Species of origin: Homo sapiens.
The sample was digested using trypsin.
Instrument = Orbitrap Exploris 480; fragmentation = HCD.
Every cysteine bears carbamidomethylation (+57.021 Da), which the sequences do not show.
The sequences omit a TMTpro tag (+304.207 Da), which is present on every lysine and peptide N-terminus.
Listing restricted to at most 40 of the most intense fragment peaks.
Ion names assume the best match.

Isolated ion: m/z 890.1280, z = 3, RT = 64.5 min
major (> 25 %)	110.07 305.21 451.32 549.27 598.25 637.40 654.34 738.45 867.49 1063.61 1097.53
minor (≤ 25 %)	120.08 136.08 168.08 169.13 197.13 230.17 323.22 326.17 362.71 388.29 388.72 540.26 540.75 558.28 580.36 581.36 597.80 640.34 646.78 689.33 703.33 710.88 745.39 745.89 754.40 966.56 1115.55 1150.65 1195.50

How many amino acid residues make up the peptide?
The peptide is 17 residues long.

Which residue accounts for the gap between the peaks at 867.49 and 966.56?
That is a gap of 99.07, so it matches valine (V) (residue mass 99.07).

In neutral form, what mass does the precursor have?
2667.362 Da. Working: subtract the proton mass 1.00728 from the m/z, then multiply by 3.

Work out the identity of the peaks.
- y1 +K, 451.32
- y2 +W, 637.40
- y3 +T, 738.45
- y4 +E, 867.49
- y5 +V, 966.56
- y6 +P, 1063.61
- y7 +S, 1150.65
- b7, 1195.50
- b7^2, 598.25
- b8^2 +P, 646.78
- b9^2 +L, 703.33
- b2-H2O, 580.36
- b4-H3PO4^2, 362.71
- b7-H3PO4, 1097.53
- b7-H3PO4^2, 549.27
- b8-H3PO4^2, 597.80
- b9-H3PO4^2, 654.34
- b10-H3PO4^2, 710.88
- b11-H3PO4^2, 754.40
- internal-PV-CO, 169.13
- internal-PV, 197.13
- internal-DPL, 326.17
- H immonium, 110.07
- whole tag, 305.21

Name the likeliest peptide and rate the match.
HRGS[Phospho]EEDPLLSPVETWK
Certainty: 99%

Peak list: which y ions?
y1, y2, y3, y4, y5, y6 and y7.

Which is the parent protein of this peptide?
Rho GTPase-activating protein 5 (ARHGAP5, Q13017), residues 1192 to 1208.

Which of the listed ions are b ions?
b7, b8 and b9.

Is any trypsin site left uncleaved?
Missed after R2; count 1.